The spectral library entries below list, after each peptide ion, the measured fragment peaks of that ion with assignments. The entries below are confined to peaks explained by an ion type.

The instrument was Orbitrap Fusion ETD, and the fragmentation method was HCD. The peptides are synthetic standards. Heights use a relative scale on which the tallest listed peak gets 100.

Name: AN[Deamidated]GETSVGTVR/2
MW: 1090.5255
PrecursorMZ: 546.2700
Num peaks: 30
145.061 4 internal N[Deamidated]G-CO
173.056 6 internal N[Deamidated]G
175.119 8 y1
187.071 20 b2
244.093 10 b3
274.188 5 y2
302.098 21 internal N[Deamidated]GE
345.141 9 a4
355.124 11 b4-H2O
373.134 15 b4
375.234 4 y3
403.145 8 internal N[Deamidated]GET
432.256 68 y4
444.233 3 y9-H2O 2+
456.171 8 b5-H2O
474.181 5 b5
501.747 15 y10-H2O 2+
510.750 9 y10 2+
531.325 35 y5
537.265 13 precursor-H2O 2+
543.203 4 b6-H2O
618.356 73 y6
642.272 3 b7-H2O
701.398 4 y7-H2O
719.404 100 y7
830.435 3 y8-H2O
848.447 24 y8
887.456 3 y9-H2O
905.468 28 y9
1020.494 11 y10
Confidence in the match: 99%

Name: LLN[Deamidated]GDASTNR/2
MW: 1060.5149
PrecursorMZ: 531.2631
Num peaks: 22
175.119 6 y1
199.180 56 a2
201.123 2 internal LN[Deamidated]-CO
227.175 19 b2
229.118 3 internal LN[Deamidated]
288.083 1 internal N[Deamidated]GD
342.202 4 b3
390.209 3 y3
401.167 1 internal LN[Deamidated]GD
474.722 3 y9 2+
477.240 8 y4
514.255 2 b5
522.264 4 precursor-H2O 2+
522.748 3 precursor-NH3 2+
548.279 18 y5
663.304 6 y6
720.326 26 y7
817.344 4 y8-H2O
818.326 2 y8-NH3
835.353 100 y8
930.418 1 y9-H2O
948.435 12 y9
Confidence in the match: 99%